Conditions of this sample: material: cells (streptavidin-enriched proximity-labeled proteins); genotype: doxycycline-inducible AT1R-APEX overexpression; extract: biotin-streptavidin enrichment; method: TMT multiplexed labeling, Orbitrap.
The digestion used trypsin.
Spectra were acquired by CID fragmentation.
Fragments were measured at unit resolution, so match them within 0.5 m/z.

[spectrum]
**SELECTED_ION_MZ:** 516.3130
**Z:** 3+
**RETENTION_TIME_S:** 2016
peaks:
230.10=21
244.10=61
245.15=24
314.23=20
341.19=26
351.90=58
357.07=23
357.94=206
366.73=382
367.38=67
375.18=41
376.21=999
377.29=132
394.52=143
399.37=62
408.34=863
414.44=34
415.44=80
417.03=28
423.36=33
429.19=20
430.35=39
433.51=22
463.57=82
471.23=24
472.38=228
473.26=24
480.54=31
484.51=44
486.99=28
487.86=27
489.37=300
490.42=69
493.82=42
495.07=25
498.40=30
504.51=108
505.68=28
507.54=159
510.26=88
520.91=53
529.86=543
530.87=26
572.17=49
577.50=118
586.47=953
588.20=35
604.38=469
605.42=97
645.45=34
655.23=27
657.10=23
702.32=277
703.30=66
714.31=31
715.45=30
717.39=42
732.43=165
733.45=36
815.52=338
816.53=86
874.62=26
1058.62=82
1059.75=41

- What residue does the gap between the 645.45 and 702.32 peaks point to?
  Gap: 56.87 | Match: glycine (G) | Residue mass: 57.02

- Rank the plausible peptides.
  #1 (+229.16)-SIGTGGIQDLK(+229.16) 99%

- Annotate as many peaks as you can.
  376.21 = y1 | 489.37 = y2 | 604.38 = y3 | 732.43 = y4 | 366.73 = y4++ | 423.36 = y5++ | 430.35 = b2 | 645.45 = b5 | 702.32 = b6 | 815.52 = b7 | 408.34 = b7++ | 1058.62 = b9 | 529.86 = b9++ | 586.47 = b10++ | 314.23 = b5-H2O++ | 577.50 = b10-H2O++ | 472.38 = b8++ or y2-NH3 | 510.26 = precursor-H2O+++ | 377.29 = y1 13C | 490.42 = y2 13C | 605.42 = y3 13C | 703.30 = b6 13C | 733.45 = y4 13C | 816.53 = b7 13C | 1059.75 = b9 13C

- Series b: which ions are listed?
  b2, b5, b6, b7, b9 and b10.

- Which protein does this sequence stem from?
  Exocyst complex component 5 (EXOC5, O00471), residues 378 to 388.

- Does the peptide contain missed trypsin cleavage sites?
  There are none.

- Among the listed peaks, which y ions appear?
  y1, y2, y3, y4 and y5.